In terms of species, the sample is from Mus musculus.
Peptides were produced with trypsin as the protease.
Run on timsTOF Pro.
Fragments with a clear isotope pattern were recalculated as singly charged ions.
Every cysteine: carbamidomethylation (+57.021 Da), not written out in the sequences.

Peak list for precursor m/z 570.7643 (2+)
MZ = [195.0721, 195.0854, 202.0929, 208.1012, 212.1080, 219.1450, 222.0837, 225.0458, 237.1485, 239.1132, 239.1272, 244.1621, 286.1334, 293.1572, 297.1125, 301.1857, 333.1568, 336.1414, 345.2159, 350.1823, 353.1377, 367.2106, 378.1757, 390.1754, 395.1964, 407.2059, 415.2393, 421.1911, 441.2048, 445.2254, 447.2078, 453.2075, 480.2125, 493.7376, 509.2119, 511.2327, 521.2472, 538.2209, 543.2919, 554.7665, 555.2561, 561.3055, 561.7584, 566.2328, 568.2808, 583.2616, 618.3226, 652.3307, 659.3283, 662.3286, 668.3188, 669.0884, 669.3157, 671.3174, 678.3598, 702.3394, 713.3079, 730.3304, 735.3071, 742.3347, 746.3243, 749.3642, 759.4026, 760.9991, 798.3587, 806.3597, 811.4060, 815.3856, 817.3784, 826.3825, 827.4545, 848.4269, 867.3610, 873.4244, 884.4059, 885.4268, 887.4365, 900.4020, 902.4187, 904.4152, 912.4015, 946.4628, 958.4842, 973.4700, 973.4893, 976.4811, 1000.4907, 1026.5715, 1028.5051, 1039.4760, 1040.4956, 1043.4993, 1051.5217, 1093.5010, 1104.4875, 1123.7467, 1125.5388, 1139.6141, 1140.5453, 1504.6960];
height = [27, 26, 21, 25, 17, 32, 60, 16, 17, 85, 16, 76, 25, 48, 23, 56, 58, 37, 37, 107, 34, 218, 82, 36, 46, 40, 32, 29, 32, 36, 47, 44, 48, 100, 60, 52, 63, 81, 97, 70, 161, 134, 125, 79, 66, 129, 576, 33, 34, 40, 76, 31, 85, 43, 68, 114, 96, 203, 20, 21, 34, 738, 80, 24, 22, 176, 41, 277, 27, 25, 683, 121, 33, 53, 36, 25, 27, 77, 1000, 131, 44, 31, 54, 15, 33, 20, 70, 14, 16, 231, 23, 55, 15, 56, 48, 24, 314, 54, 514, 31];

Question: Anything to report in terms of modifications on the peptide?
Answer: No, there is none to report.

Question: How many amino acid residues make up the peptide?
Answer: Peptide length = 9 residues.

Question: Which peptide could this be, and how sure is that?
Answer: {"THSFLCYGR": "almost certain, 99%"}

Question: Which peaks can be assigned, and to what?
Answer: y5 at 668.3188, y6 at 815.3856, y7 at 902.4187, y8 at 1039.4760, b2 at 239.1132, b6 at 746.3243, y3-NH3 at 378.1757, y6-NH3 at 798.3587, y7-H2O at 884.4059, y8-H2O 2+ at 511.2327, b5-H2O at 568.2808, p-H2O 2+ at 561.7584, int(FLC) at 421.1911